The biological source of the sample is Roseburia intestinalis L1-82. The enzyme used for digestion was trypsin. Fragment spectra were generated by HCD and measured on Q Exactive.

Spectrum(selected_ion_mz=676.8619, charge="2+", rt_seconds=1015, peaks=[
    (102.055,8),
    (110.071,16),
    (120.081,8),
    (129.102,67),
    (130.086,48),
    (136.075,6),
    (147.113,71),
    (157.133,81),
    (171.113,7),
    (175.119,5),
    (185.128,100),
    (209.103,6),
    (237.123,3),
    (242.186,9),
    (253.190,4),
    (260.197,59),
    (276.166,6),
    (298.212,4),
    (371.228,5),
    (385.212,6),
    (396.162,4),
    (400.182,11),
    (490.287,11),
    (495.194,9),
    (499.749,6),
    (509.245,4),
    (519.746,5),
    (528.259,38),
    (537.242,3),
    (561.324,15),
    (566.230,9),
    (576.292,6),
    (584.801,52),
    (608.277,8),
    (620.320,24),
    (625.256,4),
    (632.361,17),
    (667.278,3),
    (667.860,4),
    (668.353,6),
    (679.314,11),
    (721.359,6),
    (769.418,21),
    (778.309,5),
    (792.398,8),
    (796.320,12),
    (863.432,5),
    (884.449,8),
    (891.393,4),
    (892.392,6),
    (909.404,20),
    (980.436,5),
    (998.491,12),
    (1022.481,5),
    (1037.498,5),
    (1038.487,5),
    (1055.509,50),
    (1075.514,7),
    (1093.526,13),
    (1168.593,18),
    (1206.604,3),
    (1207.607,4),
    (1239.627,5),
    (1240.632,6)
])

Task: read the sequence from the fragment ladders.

With a charge of 2+, the precursor at m/z 676.8619 amounts to 1351.709 Da as a neutral molecule.

Reading from the C-terminal end, the y series starts at water plus a proton (19.018):
y1 147.113: +128.095 = K
y2 260.197: +113.084 = L/I
y4 490.287: +230.090 = perhaps E + T, or M + V (order unknown)
y5 561.324: +71.037 = A
y6 632.361: +71.037 = A
y7 769.418: +137.057 = H
y8 884.449: +115.031 = D
y9 998.491: +114.042 = N
y10 1055.509: +57.018 = G
y11 1168.593: +113.084 = L/I
y12 1239.627: +71.034 = A
From the end of the y ladder to the whole peptide (MH+): 113.09 = L/I

In the b series, reading runs from the N-terminus and begins at a proton (1.007):
b2 185.128: +184.121 = perhaps A + L/I (order unknown)
b3 298.212: +113.084 = L/I
b(n) 721.359: +423.147 = an unread stretch
b(n) 792.398: +71.039 = A
b(n) 863.432: +71.034 = A
b(n) 1093.526: +230.094 = perhaps E + T, or M + V (order unknown)
b(n) 1206.604: +113.078 = L/I
Interval from the last b ion to the full peptide (MH+ less H2O): 128.10 = K

What the steps support is LALGNDHAA(230.094 Da)LK; they leave the rest open. L stands for leucine or isoleucine, which have the same mass.

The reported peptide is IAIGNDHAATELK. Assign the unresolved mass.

TE weighs 230.090, for the gap of 230.094.
Calculated mass 1351.710 Da; observed 1351.709 Da.

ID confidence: firm, 99%
What each peak is: 102.055 is immonium E; 110.071 is immonium H; 129.102 is y1-H2O; 130.086 is y1-NH3; 147.113 is y1; 157.133 is a2; 171.113 is int. IG; 185.128 is b2; 209.103 is int. HA; 242.186 is y2-H2O; 260.197 is y2; 298.212 is b3; 371.228 is y3-H2O; 385.212 is y7++; 400.182 is int. IGND; 490.287 is y4; 499.749 is y9++; 519.746 is y10-NH3++; 528.259 is y10++; 561.324 is y5; 576.292 is y11-NH3++; 584.801 is y11++; 620.320 is y12++; 632.361 is y6; 667.860 is p-H2O++; 668.353 is p-NH3++; 721.359 is b7; 769.418 is y7; 792.398 is b8; 863.432 is b9; 884.449 is y8; 998.491 is y9; 1037.498 is y10-H2O; 1038.487 is y10-NH3; 1055.509 is y10; 1075.514 is b11-H2O; 1093.526 is b11; 1168.593 is y11; 1206.604 is b12; 1239.627 is y12; 1240.632 is y12 isotope